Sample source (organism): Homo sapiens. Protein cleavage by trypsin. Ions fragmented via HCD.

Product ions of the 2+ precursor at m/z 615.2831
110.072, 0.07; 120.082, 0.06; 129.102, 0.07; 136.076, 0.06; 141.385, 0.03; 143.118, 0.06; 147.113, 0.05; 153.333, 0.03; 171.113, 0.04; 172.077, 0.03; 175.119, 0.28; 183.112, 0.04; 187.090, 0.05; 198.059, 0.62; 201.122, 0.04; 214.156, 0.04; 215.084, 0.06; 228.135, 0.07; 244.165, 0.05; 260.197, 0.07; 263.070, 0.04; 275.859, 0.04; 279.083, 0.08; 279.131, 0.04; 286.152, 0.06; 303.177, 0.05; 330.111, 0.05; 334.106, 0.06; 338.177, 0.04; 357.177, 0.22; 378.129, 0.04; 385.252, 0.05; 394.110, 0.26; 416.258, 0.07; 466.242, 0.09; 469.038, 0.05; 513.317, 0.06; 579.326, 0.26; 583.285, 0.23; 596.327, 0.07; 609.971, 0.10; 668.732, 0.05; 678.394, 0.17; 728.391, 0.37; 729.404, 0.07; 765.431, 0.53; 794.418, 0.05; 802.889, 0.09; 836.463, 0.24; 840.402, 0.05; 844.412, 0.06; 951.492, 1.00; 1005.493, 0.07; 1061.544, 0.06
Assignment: M(ox)MDASVYLQR [toss-up, 50%]; MM(ox)DASVYLQR [toss-up, 45%]
Protein: UDP-glucose:glycoprotein glucosyltransferase 2 (UGGT2, Q9NYU1); Location: 646-655
Ions assigned (first sequence): immonium Y at 136.076 | y1 at 175.119 | b2-64 at 215.084 | b2 at 279.083 | y2-17 at 286.152 | y2 at 303.177 | b3-64 at 330.111 | b3 at 394.110 | y3 at 416.258 | y4 at 579.326 | prec-64^2 at 583.285 | y5 at 678.394 | y6 at 765.431 | y7 at 836.463 | y8 at 951.492